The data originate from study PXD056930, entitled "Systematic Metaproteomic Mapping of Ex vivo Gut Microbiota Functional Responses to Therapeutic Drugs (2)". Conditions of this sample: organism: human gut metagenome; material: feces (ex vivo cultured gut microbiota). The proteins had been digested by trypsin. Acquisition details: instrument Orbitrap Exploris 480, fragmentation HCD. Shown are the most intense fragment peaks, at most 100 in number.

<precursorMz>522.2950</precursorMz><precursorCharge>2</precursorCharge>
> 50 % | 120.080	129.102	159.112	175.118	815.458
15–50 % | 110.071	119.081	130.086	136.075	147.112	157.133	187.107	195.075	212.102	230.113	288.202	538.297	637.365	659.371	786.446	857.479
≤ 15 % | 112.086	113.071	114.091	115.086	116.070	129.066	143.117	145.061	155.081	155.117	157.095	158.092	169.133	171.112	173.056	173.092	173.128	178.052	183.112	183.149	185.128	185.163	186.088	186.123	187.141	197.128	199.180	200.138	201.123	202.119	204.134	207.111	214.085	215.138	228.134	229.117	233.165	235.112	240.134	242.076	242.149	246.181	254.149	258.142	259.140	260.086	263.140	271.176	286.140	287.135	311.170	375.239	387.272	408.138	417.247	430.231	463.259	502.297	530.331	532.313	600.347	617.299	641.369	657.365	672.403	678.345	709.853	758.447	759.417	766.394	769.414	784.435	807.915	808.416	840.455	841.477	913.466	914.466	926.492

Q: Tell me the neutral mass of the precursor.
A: First m/z − 1.00728, then × 2: 1042.575 Da.

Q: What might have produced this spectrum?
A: SVANGIDVIR
Est. probability: 99%

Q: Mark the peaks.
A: R-NH3 immonium (112.086), y1-NH3 (158.092), a2 (159.112), y1 (175.118), b2 (187.107), b3-H2O (240.134), b3 (258.142), y2-NH3 (271.176), int. GID (286.140), y2 (288.202), y3 (387.272), y4 (502.297), y6 (672.403), y7-NH3 (769.414), y7 (786.446), y8-NH3 (840.455), y8 (857.479)